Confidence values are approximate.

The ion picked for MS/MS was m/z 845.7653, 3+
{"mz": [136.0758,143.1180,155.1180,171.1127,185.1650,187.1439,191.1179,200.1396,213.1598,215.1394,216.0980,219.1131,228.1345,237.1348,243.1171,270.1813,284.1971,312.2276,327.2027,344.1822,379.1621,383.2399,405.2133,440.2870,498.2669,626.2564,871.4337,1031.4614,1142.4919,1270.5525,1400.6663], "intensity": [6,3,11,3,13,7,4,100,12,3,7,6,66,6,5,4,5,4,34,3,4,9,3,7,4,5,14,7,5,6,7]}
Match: [Carbamidomethyl]-GLVLVAFSQYLQQC[Carbamidomethyl]PFEDHVK (weak)
Neutral mass: 2534.274 Da
Explained peaks: 136.0758 = Imm-Y, 143.1180 = int VA-CO, 171.1127 = int VA, 185.1650 = int LV-CO, 191.1179 = int AF-CO, 200.1396 = a2, 213.1598 = int LV, 216.0980 = int SQ, 219.1131 = int AF, 228.1345 = b2, 237.1348 = int HV, 284.1971 = int LVA, 312.2276 = int VLV, 327.2027 = b3, 379.1621 = int SQY, 383.2399 = y3, 405.2133 = int QYL, 440.2870 = b4, 498.2669 = y4, 626.2564 = int PFEDH, 871.4337 = y7, 1031.4614 = y8, 1142.4919 = y9-NH3, 1270.5525 = y10-NH3, 1400.6663 = y11

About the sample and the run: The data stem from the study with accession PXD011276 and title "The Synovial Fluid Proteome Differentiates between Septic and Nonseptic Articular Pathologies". Taxonomy: Equus caballus. Conditions of this sample: material: synovial fluid; health: osteochondrosis; extract: ProteoMiner low-abundance protein enrichment, on-bead tryptic digest. Proteins were digested with trypsin. Spectra were acquired on Q Exactive.